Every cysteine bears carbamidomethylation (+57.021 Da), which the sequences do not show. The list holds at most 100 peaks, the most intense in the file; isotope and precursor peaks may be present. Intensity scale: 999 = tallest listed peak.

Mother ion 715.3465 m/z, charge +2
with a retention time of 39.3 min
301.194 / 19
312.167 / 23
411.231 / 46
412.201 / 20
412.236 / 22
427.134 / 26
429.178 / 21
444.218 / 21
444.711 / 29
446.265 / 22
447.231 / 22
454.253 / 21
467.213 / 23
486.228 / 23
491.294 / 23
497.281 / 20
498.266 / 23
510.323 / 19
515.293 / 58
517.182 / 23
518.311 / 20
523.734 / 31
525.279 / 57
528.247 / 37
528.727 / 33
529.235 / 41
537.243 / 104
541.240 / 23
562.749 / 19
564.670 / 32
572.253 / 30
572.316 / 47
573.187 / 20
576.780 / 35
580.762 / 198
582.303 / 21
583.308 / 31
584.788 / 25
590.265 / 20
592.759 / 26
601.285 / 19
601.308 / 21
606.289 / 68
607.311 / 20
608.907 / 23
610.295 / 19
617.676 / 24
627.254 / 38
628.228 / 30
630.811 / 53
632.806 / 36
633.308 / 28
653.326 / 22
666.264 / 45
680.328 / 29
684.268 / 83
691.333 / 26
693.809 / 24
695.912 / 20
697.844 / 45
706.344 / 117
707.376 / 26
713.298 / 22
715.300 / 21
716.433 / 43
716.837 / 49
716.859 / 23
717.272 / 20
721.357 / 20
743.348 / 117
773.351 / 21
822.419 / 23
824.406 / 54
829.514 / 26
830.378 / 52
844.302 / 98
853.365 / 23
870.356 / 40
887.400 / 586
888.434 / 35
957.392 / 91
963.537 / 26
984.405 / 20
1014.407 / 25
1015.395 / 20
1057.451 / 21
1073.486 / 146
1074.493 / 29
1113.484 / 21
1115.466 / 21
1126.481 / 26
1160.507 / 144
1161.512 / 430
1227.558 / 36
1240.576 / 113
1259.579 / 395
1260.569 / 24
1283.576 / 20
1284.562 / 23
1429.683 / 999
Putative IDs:
1. GIVSWGSHCELGK: almost certain
Modifications: only the fixed ones; Monoisotopic mass: 1428.6820 Da; Precursor mass error: -2.5 ppm; Share of listed intensity explained: 53%; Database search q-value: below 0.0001; Measured neutral mass: 1428.678 Da
Fragment annotation:
446.265,y4
606.289,y5
743.348,y6
830.378,y7
887.400,y8
1073.486,y9
537.243,y9++
1160.507,y10
580.762,y10++
1259.579,y11
824.406,b8
1113.484,b10
1283.576,b12
528.727,y9-NH3++
572.253,y10-NH3++
525.279,b5-H2O
582.303,b6-H2O
706.344,parent-H2O++
1429.683,parent
1074.493,y9 isotope

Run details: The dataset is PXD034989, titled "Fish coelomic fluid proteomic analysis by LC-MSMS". Digestion protease: trypsin. Data were collected on timsTOF Pro.